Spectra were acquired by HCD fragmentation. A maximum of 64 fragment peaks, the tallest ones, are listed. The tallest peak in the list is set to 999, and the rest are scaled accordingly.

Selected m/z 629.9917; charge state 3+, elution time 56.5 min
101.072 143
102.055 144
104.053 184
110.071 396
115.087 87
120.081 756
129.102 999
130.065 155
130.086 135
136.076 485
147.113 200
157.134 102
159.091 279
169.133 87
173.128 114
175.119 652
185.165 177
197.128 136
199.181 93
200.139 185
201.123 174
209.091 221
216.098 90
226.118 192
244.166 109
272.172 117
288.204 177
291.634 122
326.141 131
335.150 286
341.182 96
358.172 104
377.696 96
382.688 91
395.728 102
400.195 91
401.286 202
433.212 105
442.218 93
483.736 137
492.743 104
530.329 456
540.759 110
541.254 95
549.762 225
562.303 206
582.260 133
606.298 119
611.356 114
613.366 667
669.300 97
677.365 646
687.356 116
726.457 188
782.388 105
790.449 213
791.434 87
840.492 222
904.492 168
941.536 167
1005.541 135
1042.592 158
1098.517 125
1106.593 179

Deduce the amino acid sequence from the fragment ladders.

Precursor m/z 629.9917 at 3+ works out to 1886.953 Da neutral mass.

y series, C-terminal end first, starting from the mass of water plus a proton (19.018):
y1 175.119: +156.101 = R
y2 288.204: +113.085 = L/I
y3 401.286: +113.082 = L/I
y4 530.329: +129.043 = E
y5 677.365: +147.036 = M(+15.99)
y6 790.449: +113.084 = L/I
y7 904.492: +114.043 = N
y8 1005.541: +101.049 = T
y9 1106.593: +101.052 = T
Delta (MH+ - last y): 781.37 = residues left unassigned

b series, N-terminal end first, starting from the mass of a proton (1.007):
b 358.172: +357.165 = residues left unassigned
b 582.260: +224.088 = perhaps H + S (order unknown)
b 669.300: +87.040 = S
b 782.388: +113.088 = L/I
b 1098.517: +316.129 = perhaps C(+57.02) + R (order unknown)

Combined: [gap 357.165][gap 224.088]SLTTNLM(ox)ELLR. These steps give only the mass of each gap. L = Leu or Ile.

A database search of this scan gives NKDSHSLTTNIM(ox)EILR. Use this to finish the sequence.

357.165: NKD, 357.165 by calculation
224.088: SH, 224.091 by calculation
Its calculated mass is 1886.952 Da, and the precursor gives 1886.953.

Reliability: 0.99
Fragment assignments:
  175.119 y1
  288.204 y2
  401.286 y3
  530.329 y4
  677.365 y5
  790.449 y6
  395.728 y6++
  904.492 y7
  1005.541 y8
  1106.593 y9
  358.172 b3
  582.260 b5
  291.634 b5++
  669.300 b6
  335.150 b6++
  782.388 b7
  442.218 b8++
  492.743 b9++
  1098.517 b10
  549.762 b10++
  606.298 b11++
  613.366 y5-CH4SO
  840.492 y7-CH4SO
  941.536 y8-CH4SO
  1042.592 y9-CH4SO
  226.118 b2-NH3
  326.141 b6-H2O++
  382.688 b7-H2O++
  433.212 b8-H2O++
  483.736 b9-H2O++
  540.759 b10-H2O++
  541.254 b10-NH3++
  173.128 int. SL-CO
  201.123 int. SL
  216.098 int. TN
  102.055 imm(E)
  104.053 imm(M)
  110.071 imm(H)